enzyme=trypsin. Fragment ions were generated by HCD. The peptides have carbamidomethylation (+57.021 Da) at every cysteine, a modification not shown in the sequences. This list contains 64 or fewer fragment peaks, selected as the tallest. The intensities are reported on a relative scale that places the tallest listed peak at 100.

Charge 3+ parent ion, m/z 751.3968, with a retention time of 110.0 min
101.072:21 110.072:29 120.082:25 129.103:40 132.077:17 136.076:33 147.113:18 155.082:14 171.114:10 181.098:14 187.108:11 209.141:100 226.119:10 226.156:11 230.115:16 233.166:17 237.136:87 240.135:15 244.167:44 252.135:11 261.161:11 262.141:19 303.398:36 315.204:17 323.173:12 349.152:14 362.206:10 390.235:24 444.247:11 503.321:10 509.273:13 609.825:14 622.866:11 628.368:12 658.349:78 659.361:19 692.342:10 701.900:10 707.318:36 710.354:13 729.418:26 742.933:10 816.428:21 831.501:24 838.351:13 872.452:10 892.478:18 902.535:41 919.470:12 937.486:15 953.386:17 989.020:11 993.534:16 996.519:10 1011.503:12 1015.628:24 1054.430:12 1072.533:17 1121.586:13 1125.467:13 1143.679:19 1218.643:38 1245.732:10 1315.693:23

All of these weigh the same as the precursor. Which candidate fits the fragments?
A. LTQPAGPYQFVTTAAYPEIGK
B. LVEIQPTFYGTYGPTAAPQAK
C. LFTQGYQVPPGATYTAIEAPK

Answer: C

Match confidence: 99%
Peak assignments: 147.113: y1; 244.167: y2; 315.204: y3; 444.247: y4; 628.368: y6; 729.418: y7; 892.478: y8; 993.534: y9; 1121.586: y11; 1218.643: y12; 609.825: y12^2+; 1315.693: y13; 658.349: y13^2+; 996.519: y19^2+; 261.161: b2; 362.206: b3; 710.354: b6; 937.486: b8; 129.103: y1-H2O; 226.156: y2-H2O; 692.342: b6-H2O; 919.470: b8-H2O; 233.166: a2; 226.119: internal PGA; 230.115: internal GAT; 252.135: internal PPG; 323.173: internal PPGA; 349.152: internal QGY; 101.072: imm. Q; 120.082: imm. F; 136.076: imm. Y